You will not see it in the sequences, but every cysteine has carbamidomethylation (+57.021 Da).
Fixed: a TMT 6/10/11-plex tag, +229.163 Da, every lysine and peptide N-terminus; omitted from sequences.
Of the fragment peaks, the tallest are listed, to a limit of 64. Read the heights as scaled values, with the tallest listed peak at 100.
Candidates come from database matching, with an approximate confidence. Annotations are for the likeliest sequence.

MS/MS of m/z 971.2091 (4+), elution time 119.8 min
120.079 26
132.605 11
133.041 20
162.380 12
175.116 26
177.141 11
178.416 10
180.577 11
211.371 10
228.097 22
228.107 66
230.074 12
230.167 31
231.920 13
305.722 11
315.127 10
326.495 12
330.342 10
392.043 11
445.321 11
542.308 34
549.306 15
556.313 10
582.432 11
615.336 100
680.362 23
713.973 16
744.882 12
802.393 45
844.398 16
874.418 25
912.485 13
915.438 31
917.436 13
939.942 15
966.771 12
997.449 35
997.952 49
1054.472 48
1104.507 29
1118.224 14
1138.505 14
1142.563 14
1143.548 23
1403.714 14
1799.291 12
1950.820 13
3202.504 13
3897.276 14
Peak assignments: 120.08 Imm-F; 133.04 Imm-C(cam); 175.12 y1; 230.07 int DN; 230.17 cleaved tag; 542.31 b5++; 615.34 y5; 680.36 b7++; 744.88 b8++; 802.39 b9++; 844.40 y7; 874.42 b11++; 915.44 y8; 939.94 b12++; 997.45 b13++; 997.95 b13++ isotope; 1054.47 b14++; 1142.56 y10
Suggested sequence: FFKSDFEEN(deam)GSMDNVCLFLNLANDPTIER
ID confidence: 0.90
Close rivals: none
Mods: deamidation on N9
Mass error: -16.0 ppm
Backbone bonds with an ion: 13 of 28
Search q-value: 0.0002
Protein: V-type proton ATPase subunit B, brain isoform (Atp6v1b2, P62814)
Position in protein: 243-271
Protein's organism: Mus musculus
Precursor neutral mass: 3880.807 Da
Residues the ladder does not order: F1-D5, F6-E7, G10-S11, V15-L19, N20-L21, N23-D24, P25-E28

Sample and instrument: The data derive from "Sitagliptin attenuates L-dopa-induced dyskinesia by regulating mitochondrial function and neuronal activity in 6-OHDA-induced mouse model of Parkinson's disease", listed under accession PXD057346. Organism: Mus musculus. Conditions of this sample: run type: fraction series; material: striatum; mixed conditions: vehicle + L-dopa and sitagliptin + L-dopa; fraction: fraction 07. Protein cleavage by trypsin. Which instrument and fragmentation? Orbitrap Exploris 240 and HCD.